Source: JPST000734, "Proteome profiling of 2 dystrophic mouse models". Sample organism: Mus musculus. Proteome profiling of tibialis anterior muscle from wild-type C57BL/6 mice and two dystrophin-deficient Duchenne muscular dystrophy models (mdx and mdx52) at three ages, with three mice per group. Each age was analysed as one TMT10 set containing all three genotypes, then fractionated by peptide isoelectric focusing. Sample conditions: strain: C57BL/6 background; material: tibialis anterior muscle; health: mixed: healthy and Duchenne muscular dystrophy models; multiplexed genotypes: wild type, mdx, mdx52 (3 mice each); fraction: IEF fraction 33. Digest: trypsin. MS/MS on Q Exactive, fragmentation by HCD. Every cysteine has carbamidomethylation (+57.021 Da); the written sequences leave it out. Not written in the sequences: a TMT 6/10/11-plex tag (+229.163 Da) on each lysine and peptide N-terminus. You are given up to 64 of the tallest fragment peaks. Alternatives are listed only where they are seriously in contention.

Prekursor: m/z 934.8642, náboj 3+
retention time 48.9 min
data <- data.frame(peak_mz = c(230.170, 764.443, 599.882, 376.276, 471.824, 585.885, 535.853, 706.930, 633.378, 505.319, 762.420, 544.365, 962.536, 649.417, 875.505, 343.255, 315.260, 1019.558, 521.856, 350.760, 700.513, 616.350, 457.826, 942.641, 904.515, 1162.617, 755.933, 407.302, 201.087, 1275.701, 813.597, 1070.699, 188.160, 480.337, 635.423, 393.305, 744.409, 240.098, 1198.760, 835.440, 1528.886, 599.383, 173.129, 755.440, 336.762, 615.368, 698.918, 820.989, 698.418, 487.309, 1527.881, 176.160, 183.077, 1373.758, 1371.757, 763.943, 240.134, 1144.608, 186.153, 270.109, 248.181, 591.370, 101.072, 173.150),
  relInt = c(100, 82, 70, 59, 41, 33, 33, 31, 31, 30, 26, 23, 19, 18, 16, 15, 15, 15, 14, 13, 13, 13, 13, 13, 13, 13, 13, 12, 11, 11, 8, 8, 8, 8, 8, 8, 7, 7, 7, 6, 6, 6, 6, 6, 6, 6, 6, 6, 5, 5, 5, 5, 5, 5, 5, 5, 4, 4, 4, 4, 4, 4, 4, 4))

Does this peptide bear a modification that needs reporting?
Yes - methylation on E11.

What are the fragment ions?
101.07 (imm. Q), 183.08 (internal-E[+14.0157]G-18), 201.09 (internal-E[+14.0157]G), 230.17 (intact tag), 315.26 (a1), 343.26 (b1), 350.76 (b2^2), 376.28 (y1), 407.30 (b3^2), 471.82 (b4^2), 487.31 (y2-18), 505.32 (y2), 535.85 (b5^2), 591.37 (b6-17^2), 599.88 (b6^2), 615.37 (y3-18), 616.35 (y3-17), 633.38 (y3), 649.42 (b7^2), 698.42 (b8-17^2), 698.92 (b8-17^2+i), 700.51 (b2), 706.93 (b8^2), 744.41 (y4-18), 755.44 (b9-18^2), 755.93 (b9-17^2), 762.42 (y4), 764.44 (b9^2), 813.60 (b3), 820.99 (b10^2), 875.51 (y5), 942.64 (b4), 962.54 (y6), 1019.56 (y7), 1070.70 (b5), 1144.61 (y8-18), 1162.62 (y8), 1198.76 (b6), 1275.70 (y9), 1527.88 (b9), 1528.89 (b9+i)

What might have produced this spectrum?
IKLEQQVDDLE[+14.0157]GSLEQEK
Conf.: highly likely

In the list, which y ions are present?
y1, y2, y3, y4, y5, y6, y7, y8 and y9.